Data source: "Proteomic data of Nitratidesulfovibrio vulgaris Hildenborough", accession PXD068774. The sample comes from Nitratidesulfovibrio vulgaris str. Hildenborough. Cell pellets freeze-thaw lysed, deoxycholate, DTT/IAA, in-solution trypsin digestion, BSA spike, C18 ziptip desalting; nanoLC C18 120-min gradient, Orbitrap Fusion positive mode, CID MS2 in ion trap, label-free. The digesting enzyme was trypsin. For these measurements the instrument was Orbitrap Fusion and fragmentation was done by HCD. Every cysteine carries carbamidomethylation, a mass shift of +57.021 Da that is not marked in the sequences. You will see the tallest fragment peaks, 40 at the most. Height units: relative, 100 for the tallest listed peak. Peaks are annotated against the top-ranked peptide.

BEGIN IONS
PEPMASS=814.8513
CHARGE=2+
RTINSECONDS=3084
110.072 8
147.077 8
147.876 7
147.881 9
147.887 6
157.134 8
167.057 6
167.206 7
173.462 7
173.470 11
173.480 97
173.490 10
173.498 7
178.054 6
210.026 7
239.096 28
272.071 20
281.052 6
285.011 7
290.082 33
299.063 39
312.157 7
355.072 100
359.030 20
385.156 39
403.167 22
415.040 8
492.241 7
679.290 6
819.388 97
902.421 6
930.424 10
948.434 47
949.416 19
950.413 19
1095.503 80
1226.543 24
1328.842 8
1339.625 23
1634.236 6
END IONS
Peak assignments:
492.241 → y(4)
819.388 → y(7)
948.434 → y(8)
1095.503 → y(9)
1226.543 → y(10)
1339.625 → y(11)
290.082 → b(2)
403.167 → b(3)
930.424 → y(8)-H2O
272.071 → b(2)-H2O
385.156 → b(3)-H2O
Proposed peptides:
- ECLMFEPTETESR 0.99
PTMs: only the fixed ones; Elemental formula: C67H105N17O26S2; Bond coverage: 6 of 12; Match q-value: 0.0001; Taxon: Nitratidesulfovibrio vulgaris; Neutral mass: 1627.688 Da; Order not fixed by the main ion series: E1-C2, P7-E9, T10-R13